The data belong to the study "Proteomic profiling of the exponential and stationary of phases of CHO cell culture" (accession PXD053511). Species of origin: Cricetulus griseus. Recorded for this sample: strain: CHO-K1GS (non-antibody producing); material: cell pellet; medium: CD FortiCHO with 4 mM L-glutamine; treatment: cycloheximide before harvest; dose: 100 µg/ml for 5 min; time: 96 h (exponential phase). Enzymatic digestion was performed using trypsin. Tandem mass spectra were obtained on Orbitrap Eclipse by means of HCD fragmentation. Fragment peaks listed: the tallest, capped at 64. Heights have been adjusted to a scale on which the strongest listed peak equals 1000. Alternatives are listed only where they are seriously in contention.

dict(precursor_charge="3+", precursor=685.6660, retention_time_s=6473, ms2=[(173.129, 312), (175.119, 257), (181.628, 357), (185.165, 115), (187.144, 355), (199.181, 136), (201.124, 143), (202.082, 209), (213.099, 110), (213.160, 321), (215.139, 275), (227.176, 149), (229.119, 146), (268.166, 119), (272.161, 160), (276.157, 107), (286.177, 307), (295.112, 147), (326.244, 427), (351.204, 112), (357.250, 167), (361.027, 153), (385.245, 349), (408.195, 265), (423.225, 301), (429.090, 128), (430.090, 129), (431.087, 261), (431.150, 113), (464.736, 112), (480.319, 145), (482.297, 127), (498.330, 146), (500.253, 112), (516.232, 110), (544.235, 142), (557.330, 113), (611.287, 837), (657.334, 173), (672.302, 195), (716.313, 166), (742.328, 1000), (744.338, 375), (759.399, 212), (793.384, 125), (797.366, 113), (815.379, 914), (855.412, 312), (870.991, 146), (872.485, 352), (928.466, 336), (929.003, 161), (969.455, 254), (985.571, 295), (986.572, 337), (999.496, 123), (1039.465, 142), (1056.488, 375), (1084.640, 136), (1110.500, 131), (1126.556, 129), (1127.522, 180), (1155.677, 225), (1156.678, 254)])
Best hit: VPSTETEALASNLMGMFEK
Est. probability: 0.99
Error: +3.0 ppm
Intensity explained: 38%
Cleavages seen: 10 of 18
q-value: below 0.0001
Residues whose order the peaks leave open: V1-E7, G15-M16, E18-K19
Fragment assignments: 276.157 y2, 423.225 y3, 611.287 y5, 742.328 y6, 855.412 y7, 969.455 y8, 1056.488 y9, 1127.522 y10, 744.338 b7, 815.379 b8, 928.466 b9, 999.496 b10, 1039.465 y9-NH3, 1110.500 y10-NH3, 797.366 b8-H2O, 272.161 internal LAS, 516.232 internal PSTET